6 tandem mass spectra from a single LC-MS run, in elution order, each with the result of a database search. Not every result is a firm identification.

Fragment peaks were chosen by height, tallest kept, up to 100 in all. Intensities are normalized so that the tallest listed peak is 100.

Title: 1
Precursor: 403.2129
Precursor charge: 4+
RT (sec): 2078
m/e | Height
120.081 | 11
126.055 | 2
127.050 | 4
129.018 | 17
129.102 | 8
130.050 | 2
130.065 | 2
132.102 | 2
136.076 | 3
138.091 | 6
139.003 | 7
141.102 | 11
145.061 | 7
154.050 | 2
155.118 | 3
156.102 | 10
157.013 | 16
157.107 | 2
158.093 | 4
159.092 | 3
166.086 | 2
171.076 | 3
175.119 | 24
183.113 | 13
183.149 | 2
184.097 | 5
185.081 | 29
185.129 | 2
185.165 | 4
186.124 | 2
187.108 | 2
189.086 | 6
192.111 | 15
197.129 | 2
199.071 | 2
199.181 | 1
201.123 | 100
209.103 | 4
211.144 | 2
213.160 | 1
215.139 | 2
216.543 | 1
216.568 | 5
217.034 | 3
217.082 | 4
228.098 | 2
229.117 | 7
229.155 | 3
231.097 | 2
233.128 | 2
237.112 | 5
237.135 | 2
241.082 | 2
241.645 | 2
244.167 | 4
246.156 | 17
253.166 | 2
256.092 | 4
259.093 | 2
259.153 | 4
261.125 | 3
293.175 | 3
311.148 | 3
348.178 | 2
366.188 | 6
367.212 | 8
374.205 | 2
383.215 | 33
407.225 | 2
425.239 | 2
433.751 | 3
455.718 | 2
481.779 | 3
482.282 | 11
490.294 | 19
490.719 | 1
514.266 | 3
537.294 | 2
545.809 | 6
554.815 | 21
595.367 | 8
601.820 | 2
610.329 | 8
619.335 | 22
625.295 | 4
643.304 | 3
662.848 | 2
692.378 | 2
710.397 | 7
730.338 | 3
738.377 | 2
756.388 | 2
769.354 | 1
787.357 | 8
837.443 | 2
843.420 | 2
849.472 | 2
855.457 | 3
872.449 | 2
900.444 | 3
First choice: DLGSEELRDLVHAR - 99%
Calculated monoisotopic mass: 1608.8220 Da | Error: +0.3 ppm | Specificity: one end was not made by the enzyme
Peak annotations:
- 175.119: y1
- 246.156: y2
- 383.215: y3
- 192.111: y3²⁺
- 482.282: y4
- 241.645: y4²⁺
- 595.367: y5
- 710.397: y6
- 433.751: y7²⁺
- 490.294: y8²⁺
- 554.815: y9²⁺
- 619.335: y10²⁺
- 662.848: y11²⁺
- 229.117: b2
- 900.444: b8
- 157.107: y1-H2O
- 158.093: y1-NH3
- 366.188: y3-NH3
- 692.378: y6-H2O
- 849.472: y7-NH3
- 425.239: y7-NH3²⁺
- 481.779: y8-NH3²⁺
- 545.809: y9-H2O²⁺
- 610.329: y10-H2O²⁺
- 201.123: a2
- 872.449: a8
- 127.050: GS-H2O internal
- 145.061: GS internal
- 185.165: LV-CO internal
- 189.086: SE-CO internal
- 199.071: SE-H2O internal
- 209.103: HA internal
- 213.160: LV internal
- 217.082: SE internal
- 231.097: EE-CO internal
- 237.135: VH internal
- 241.082: EE-H2O internal
- 259.093: EE internal
- 514.266: ELRD internal

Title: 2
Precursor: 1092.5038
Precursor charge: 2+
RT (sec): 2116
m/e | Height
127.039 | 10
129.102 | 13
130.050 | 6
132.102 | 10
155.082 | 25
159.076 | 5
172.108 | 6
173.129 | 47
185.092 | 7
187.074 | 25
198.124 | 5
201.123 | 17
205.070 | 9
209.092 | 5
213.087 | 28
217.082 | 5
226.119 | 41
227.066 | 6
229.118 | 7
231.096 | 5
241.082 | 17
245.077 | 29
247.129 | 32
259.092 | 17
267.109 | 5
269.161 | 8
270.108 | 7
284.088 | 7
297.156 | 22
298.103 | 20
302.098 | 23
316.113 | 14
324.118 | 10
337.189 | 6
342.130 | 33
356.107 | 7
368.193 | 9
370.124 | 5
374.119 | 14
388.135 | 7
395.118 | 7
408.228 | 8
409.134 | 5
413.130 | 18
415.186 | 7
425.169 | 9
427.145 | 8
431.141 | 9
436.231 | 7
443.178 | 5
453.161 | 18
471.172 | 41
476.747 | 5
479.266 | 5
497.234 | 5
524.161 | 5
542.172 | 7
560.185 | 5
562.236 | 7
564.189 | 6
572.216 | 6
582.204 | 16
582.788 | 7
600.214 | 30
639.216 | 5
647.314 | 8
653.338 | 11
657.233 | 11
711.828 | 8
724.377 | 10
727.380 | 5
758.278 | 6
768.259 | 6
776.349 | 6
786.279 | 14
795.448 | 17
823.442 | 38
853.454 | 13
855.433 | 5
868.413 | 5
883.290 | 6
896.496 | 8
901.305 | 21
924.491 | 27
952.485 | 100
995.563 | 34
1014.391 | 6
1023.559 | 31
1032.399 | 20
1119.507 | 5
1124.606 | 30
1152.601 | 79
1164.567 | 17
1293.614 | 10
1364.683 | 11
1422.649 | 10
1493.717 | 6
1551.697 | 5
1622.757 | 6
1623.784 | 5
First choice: SLPGAAAERAVEPDEEEGEDL - 99%
Calculated monoisotopic mass: 2182.9866 Da | Error: +3.0 ppm | Specificity: one end was not made by the enzyme
Peak annotations:
- 132.102: y1
- 247.129: y2
- 562.236: y5
- 1032.399: y9
- 201.123: b2
- 853.454: b9
- 924.491: b10
- 1023.559: b11
- 1152.601: b12
- 1364.683: b14
- 1493.717: b15
- 1622.757: b16
- 229.118: y2-H2O
- 415.186: y4-H2O
- 1014.391: y9-H2O
- 337.189: b4-H2O
- 408.228: b5-H2O
- 479.266: b6-H2O
- 173.129: a2
- 896.496: a10
- 995.563: a11
- 1124.606: a12
- 226.119: PGA internal
- 284.088: GED-H2O internal
- 297.156: PGAA internal
- 298.103: EEG-H2O internal
- 302.098: GED internal
- 316.113: EEG internal
- 324.118: EPD-H2O internal
- 342.130: EPD internal
- 356.107: DEE-H2O internal
- 368.193: PGAAA internal
- 370.124: EEE-H2O internal
- 374.119: DEE internal
- 388.135: EEE internal
- 431.141: EGED internal
- 471.172: EPDE internal
- 497.234: PGAAAE internal
- 600.214: PDEEE internal
- 657.233: PDEEEG internal

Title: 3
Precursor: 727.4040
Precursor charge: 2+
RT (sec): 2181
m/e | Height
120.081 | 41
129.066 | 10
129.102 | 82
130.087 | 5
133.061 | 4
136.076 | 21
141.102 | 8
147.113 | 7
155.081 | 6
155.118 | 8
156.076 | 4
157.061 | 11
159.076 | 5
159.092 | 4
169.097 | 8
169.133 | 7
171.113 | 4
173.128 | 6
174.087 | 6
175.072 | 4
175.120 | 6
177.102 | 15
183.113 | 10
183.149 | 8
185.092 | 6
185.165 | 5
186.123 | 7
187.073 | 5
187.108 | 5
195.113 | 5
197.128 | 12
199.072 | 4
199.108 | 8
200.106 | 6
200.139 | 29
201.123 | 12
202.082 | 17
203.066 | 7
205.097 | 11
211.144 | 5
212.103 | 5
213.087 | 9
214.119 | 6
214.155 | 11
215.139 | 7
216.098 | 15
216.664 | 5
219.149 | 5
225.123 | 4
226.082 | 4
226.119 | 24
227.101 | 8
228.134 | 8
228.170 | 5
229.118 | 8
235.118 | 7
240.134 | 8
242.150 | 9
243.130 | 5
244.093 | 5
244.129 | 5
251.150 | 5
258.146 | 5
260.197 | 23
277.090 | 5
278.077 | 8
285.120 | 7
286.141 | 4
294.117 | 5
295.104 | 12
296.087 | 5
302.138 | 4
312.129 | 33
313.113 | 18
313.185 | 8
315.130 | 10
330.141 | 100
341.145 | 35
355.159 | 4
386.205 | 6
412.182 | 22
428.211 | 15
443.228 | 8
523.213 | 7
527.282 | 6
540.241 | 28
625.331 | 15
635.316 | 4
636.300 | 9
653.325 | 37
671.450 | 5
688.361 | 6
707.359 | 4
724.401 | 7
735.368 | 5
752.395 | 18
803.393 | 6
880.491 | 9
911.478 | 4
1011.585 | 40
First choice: NSQIPQDAQLVKL - 65%
Peak annotations:
- 260.197: y2
- 671.450: y6
- 1011.585: y9
- 202.082: b2
- 330.141: b3
- 443.228: b4
- 312.129: b3-H2O
- 313.113: b3-NH3
- 174.087: a2
- 313.185: AQL internal
- 315.130: QDA internal
- 341.145: PQD internal
- 412.182: PQDA internal
- 428.211: DAQL internal
- 540.241: PQDAQ internal
- 653.325: PQDAQL internal

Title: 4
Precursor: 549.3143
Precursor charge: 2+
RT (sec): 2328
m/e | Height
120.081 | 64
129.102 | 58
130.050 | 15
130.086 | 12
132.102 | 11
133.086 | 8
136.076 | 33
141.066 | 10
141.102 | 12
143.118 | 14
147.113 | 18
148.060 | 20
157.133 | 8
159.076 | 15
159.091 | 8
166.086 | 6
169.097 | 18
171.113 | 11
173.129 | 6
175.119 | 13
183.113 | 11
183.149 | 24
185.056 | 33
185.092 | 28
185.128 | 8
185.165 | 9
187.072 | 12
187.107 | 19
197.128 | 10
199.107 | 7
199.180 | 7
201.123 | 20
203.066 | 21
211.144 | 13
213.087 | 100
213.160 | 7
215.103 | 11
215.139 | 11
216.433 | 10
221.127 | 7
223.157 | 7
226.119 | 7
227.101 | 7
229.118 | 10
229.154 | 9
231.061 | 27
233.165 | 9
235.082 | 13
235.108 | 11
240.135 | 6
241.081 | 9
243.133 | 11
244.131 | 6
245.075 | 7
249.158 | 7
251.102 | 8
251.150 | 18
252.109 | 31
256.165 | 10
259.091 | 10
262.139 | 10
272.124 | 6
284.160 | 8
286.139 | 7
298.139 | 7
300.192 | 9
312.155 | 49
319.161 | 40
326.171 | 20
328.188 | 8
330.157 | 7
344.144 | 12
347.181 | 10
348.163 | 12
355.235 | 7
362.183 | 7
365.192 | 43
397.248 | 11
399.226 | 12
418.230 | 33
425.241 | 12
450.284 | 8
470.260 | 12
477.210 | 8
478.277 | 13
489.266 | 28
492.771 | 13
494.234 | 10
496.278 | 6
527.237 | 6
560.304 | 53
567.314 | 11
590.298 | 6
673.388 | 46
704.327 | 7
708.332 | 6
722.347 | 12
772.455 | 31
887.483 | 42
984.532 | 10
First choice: LPDVLAAVGDK - 99%
Calculated monoisotopic mass: 1096.6128 Da | Error: +1.1 ppm | Specificity: one end was not made by the enzyme
Peak annotations:
- 147.113: y1
- 262.139: y2
- 319.161: y3
- 418.230: y4
- 489.266: y5
- 560.304: y6
- 673.388: y7
- 772.455: y8
- 887.483: y9
- 984.532: y10
- 492.771: y10²⁺
- 211.144: b2
- 326.171: b3
- 425.241: b4
- 129.102: y1-H2O
- 130.086: y1-NH3
- 244.131: y2-H2O
- 183.149: a2
- 256.165: LAA internal
- 272.124: VGD internal
- 312.155: PDV internal
- 328.188: DVL internal
- 355.235: VLAA internal
- 399.226: DVLA internal
- 496.278: PDVLA internal
- 567.314: PDVLAA internal

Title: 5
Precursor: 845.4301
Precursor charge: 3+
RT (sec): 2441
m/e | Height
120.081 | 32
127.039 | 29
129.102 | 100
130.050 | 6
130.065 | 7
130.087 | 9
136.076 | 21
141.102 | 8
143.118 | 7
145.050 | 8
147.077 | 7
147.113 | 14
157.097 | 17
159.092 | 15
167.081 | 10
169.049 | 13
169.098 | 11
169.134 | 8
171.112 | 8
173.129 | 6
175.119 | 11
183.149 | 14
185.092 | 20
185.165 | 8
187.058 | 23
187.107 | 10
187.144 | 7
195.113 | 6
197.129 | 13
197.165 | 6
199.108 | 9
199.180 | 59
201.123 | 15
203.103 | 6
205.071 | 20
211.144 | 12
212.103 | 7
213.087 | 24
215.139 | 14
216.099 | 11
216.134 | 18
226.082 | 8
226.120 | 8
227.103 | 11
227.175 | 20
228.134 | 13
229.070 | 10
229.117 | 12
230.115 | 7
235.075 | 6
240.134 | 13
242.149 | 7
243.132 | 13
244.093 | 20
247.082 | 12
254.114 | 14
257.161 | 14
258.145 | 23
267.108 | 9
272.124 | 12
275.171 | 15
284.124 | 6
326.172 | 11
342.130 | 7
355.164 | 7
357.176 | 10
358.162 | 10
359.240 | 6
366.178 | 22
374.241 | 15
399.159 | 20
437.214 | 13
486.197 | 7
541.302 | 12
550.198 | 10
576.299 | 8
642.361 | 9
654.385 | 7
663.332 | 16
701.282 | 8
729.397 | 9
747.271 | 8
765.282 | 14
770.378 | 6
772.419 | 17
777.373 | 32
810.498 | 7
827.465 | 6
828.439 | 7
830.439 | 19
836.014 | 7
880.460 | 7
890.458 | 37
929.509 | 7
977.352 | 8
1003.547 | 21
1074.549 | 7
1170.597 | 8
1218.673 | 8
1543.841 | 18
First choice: LLPSSM[+15.9949]MSQPDLSKIINSSDVQK - 50% / LLPSSMM[+15.9949]SQPDLSKIINSSDVQK - 45%
The site of the modification is ambiguous.
Peak annotations (top candidate):
- 147.113: y1
- 275.171: y2
- 374.241: y3
- 576.299: y5
- 663.332: y6
- 777.373: y7
- 890.458: y8
- 1003.547: y9
- 1218.673: y11
- 1543.841: y14
- 772.419: y14²⁺
- 227.175: b2
- 129.102: y1-H2O
- 130.087: y1-NH3
- 257.161: y2-H2O
- 258.145: y2-NH3
- 199.180: a2
- 254.114: PSS-H2O internal
- 272.124: PSS internal
- 326.172: PDL internal
- 541.302: PDLSK internal
- 550.198: PSSM[+15.9949]M internal
- 654.385: PDLSKI internal

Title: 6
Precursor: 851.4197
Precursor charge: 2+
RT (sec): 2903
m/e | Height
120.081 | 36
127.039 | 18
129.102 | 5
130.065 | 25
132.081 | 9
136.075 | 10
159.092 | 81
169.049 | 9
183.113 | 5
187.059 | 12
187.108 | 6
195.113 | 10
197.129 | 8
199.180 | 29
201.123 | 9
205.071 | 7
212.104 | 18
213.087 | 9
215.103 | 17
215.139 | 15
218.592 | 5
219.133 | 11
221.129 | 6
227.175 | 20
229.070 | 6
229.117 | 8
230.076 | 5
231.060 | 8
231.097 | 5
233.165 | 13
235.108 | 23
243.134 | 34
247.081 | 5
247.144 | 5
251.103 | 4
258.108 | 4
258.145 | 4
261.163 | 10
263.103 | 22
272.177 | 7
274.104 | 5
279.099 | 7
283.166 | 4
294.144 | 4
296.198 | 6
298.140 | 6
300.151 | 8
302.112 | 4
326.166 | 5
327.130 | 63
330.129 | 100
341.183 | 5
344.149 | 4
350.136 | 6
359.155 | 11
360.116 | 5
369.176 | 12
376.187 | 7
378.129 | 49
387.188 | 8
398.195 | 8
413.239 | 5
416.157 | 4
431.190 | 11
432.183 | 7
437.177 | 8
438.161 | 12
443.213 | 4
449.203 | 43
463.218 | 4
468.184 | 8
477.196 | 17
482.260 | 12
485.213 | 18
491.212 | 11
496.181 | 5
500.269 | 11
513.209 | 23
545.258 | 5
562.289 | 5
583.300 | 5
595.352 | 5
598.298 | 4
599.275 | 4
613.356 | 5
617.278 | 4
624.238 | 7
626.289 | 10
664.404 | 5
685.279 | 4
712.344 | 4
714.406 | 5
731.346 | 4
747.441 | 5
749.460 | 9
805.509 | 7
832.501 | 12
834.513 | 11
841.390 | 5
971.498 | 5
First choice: LIADSITEQPNDWIS - 80%
Peak annotations:
- 219.133: y2
- 731.346: y6
- 227.175: b2
- 413.239: b4
- 500.269: b5
- 613.356: b6
- 714.406: b7
- 971.498: b9
- 201.123: y2-H2O
- 841.390: y7-H2O
- 482.260: b5-H2O
- 595.352: b6-H2O
- 199.180: a2
- 159.092: imm W

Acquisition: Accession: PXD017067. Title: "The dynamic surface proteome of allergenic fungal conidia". The study profiles surface-exposed and secreted proteins of allergenic fungal conidia by trypsin shaving, comparing the Aspergillus fumigatus surface proteome across growth temperatures and germination stages, and extends the comparison to Alternaria alternata, Penicillium rubens and Cladosporium herbarum. Sample conditions: organism: Alternaria alternata; material: resting conidia. Protein cleavage by trypsin. MS used: Q Exactive.